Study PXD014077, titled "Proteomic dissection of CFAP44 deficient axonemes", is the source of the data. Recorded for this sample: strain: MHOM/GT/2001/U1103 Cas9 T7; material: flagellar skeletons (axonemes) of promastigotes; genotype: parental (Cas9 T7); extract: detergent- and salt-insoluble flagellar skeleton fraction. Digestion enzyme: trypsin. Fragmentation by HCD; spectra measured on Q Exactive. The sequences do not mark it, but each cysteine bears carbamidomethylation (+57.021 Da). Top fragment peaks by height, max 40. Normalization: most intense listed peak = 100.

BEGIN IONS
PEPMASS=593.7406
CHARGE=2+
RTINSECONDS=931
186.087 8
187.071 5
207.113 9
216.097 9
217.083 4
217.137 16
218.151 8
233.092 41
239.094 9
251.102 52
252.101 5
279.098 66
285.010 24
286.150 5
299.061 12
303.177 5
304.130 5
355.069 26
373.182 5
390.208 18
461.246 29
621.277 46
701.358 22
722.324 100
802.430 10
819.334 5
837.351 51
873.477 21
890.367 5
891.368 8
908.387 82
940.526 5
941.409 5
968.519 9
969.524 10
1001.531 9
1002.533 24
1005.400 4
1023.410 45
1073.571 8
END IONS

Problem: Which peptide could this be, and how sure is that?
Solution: YDADTCASQR
Estimated confidence: 90%

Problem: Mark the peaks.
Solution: 722.324 [y6]; 908.387 [y8]; 279.098 [b2]; 251.102 [a2]; 837.351 [y7]; 621.277 [y5]; 1023.410 [y9]; 461.246 [y4]; 390.208 [y3]; 216.097 [int SQ]; 891.368 [y8-NH3]; 819.334 [y7-H2O]; 373.182 [y3-NH3]; 303.177 [y2]; 286.150 [y2-NH3]; 187.071 [int DA]; 217.083 [int DT]; 1005.400 [y9-H2O]

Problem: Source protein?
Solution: Kinesin (LMXM_16_1460, E9AQV9), residues 766 to 775 (other genes whose proteins hold it: 3).